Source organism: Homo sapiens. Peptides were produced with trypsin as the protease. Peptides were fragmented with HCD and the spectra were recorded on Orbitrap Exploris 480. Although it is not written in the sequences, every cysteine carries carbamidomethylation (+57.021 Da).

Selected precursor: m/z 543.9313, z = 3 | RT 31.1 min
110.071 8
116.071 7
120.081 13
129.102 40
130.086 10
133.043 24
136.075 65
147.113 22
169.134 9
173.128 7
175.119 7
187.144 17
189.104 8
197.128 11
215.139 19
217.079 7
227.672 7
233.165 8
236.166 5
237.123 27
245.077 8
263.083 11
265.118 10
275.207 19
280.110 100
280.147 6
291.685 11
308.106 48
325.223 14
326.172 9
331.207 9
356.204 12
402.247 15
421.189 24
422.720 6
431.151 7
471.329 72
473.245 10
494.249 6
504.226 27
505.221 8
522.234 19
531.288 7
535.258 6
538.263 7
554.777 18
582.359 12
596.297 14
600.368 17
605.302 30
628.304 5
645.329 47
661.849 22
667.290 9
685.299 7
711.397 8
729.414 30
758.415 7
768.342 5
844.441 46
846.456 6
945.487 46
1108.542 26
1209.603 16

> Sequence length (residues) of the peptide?
A total of 13 residues.

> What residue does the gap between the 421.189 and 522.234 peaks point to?
Observed difference: 101.045. Matching residue: threonine (T). Residue mass: 101.048.

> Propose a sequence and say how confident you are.
CFITYTDEEPVKK
Confidence in the match: 99%
Lower-ranked matches: nothing close

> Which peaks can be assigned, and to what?
  120.081 imm(F)
  129.102 y1-H2O
  130.086 y1-NH3
  133.043 a1
  136.075 imm(Y)
  147.113 y1
  169.134 internal PV-CO
  187.144 internal IT-CO
  197.128 internal PV
  215.139 internal IT
  217.079 internal TD
  236.166 y4++
  237.123 internal TY-CO
  245.077 internal DE
  265.118 internal TY
  275.207 y2
  280.110 a2
  291.685 y5-H2O++
  308.106 b2
  325.223 internal PVK
  326.172 internal EPV
  356.204 y6-H2O++
  421.189 b3
  422.720 y7++
  471.329 y4
  473.245 y8++
  504.226 b4-H2O
  522.234 b4
  538.263 prec-NH3+++
  554.777 y9++
  582.359 y5-H2O
  596.297 y10-H2O++
  600.368 y5
  605.302 y10++
  661.849 y11++
  667.290 b5-H2O
  685.299 b5
  711.397 y6-H2O
  729.414 y6
  768.342 b6-H2O
  844.441 y7
  945.487 y8
  1108.542 y9
  1209.603 y10

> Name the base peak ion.
mz=280.110; ion=a2; description=the first 2 residues (CF), charge 1+, minus CO